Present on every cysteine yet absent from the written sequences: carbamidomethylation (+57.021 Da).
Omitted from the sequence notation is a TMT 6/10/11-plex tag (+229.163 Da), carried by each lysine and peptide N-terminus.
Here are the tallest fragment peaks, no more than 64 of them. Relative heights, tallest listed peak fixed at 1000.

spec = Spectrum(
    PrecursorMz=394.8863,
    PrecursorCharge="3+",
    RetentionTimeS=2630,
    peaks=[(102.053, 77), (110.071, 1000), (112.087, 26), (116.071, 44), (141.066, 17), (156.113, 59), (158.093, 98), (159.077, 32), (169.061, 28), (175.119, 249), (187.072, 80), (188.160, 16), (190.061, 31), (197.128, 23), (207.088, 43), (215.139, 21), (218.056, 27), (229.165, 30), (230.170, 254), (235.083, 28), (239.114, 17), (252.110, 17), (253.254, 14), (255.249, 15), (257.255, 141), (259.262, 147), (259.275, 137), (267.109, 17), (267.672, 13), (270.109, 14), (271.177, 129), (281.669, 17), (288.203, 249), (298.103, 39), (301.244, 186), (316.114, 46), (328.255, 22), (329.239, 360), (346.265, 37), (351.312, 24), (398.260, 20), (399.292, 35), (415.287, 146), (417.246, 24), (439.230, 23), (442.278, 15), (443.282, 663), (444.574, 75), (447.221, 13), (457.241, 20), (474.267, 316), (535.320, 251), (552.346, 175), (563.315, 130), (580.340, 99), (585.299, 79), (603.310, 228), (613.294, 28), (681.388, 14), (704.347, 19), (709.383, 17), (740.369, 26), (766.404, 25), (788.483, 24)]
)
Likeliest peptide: VNHEGEIR
P(correct): 99%
Runners-up: nothing close
Modified residues: only the fixed ones
Molecular formula: C47[13C]4H84N15[15N]O16
Bonds covered: 7 of 7
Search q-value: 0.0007
Protein match: VWFD domain-containing protein (MGAL_10B092382A, A0A8B6HNF8)
Position in protein: 475-482
Organism: Mytilus galloprovincialis
Ion assignments: {"110.071": "imm. H", "443.282": "b2", "329.239": "b1", "474.267": "y4", "230.170": "cleaved tag", "288.203": "y2", "175.119": "y1", "603.310": "y5", "301.244": "a1", "552.346": "a3", "415.287": "a2", "563.315": "b3-NH3", "271.177": "y2-NH3", "580.340": "b3", "158.093": "y1-NH3", "187.072": "internal-EG", "585.299": "y5-H2O", "316.114": "internal-EGE", "298.103": "internal-EGE-H2O", "159.077": "internal-EG-CO", "169.061": "internal-EG-H2O", "112.087": "imm. R-NH3", "740.369": "y6", "766.404": "b5", "417.246": "y3", "457.241": "y4-NH3", "709.383": "b4", "252.110": "internal-NH", "281.669": "b3-H2O++", "267.109": "internal-HE", "239.114": "internal-HE-CO", "681.388": "a4"}

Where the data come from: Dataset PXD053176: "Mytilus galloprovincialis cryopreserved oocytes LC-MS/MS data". The sample comes from Mytilus galloprovincialis. Conditions of this sample: material: oocytes; multiplexed conditions: seawater control, DMSO 1.5 M, ethylene glycol 1.5 M, each cryoprotectant with flash freezing or monitored slow freezing; fraction: 1. The proteins underwent trypsin digestion. Instrument used: LTQ Orbitrap Elite.